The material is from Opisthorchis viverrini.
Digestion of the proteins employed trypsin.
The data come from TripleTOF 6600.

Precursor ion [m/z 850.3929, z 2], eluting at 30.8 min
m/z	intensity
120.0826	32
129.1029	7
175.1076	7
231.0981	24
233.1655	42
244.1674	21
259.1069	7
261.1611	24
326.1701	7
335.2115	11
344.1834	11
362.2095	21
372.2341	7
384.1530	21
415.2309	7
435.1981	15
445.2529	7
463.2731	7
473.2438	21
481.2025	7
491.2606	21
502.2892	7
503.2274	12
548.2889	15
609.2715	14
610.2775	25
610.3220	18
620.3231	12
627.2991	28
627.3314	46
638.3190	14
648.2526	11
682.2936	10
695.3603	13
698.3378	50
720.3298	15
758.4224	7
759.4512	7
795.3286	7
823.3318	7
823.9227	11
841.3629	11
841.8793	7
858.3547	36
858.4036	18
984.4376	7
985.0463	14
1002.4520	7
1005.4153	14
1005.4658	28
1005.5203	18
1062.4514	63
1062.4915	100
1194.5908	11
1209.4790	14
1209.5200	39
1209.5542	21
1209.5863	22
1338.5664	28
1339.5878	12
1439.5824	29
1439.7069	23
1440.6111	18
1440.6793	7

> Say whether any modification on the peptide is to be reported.
Yes, the peptide has carbamidomethylation on C8.

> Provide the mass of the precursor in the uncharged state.
1698.771 Da, from (m/z − 1.00728) × 2.

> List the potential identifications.
#1 FLTEFGFC[Carbamidomethyl]APDGNPK (99%)

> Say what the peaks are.
imm. F (120.08), y_1-H2O (129.10), TE internal (231.10), a_2 (233.17), y_2 (244.17), b_2 (261.16), b_3-H2O (344.18), b_3 (362.21), PDGN internal (384.15), y_4 (415.23), b_4-H2O (473.24), EFGF internal (481.20), b_4 (491.26), y_9²⁺ (503.23), y_6-NH3 (610.28), a_5 (610.32), b_5-H2O (620.32), y_6 (627.30), b_5 (638.32), b_6 (695.36), y_7 (698.34), y_13²⁺ (720.33), precursor-H2O²⁺ (841.36), precursor-NH3²⁺ (841.88), y_8 (858.35), b_8-H2O (984.44), b_8 (1002.45), y_9 (1005.47), y_10 (1062.45), y_11 (1209.52), y_12 (1338.57), y_12 isotope (1339.59), y_13 (1439.58)

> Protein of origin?
Cellulase (T265_04204, A0A074ZPV0), residues 348 to 362 (shared; other genes: 1).

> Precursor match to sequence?
Calculation gives m/z 850.3929, hence an error of 0.0 ppm.

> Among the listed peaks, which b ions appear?
b2, b3, b4, b5, b6 and b8.

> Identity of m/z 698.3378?
That peak, m/z 698.3378, is y_7: the last 7 residues (APDGNPK), charge 1+.